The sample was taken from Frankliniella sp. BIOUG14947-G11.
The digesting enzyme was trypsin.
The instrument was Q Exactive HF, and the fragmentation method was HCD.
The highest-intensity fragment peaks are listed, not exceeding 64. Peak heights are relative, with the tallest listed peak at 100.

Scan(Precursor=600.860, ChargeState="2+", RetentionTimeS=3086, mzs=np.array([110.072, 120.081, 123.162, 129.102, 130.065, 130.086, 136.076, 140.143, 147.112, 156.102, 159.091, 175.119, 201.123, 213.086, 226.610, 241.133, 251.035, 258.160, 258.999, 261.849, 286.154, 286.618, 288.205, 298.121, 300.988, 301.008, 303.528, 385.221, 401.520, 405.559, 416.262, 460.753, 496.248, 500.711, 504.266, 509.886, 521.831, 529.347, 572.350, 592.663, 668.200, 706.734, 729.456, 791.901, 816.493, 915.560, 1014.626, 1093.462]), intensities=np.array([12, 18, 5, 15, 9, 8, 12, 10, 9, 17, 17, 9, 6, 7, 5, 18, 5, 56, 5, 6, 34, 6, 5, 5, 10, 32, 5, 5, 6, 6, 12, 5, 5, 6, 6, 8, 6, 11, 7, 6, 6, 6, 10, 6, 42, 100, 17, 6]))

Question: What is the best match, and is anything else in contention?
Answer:
- WVVSK[+72.0211]LAVAR: 90%

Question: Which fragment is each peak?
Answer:
- y1, 175.119
- y4, 416.262
- y5, 529.347
- y6, 729.456
- y7, 816.493
- y8, 915.560
- y9, 1014.626
- b2, 286.154
- b3, 385.221
- a2, 258.160
- Imm-W, 159.091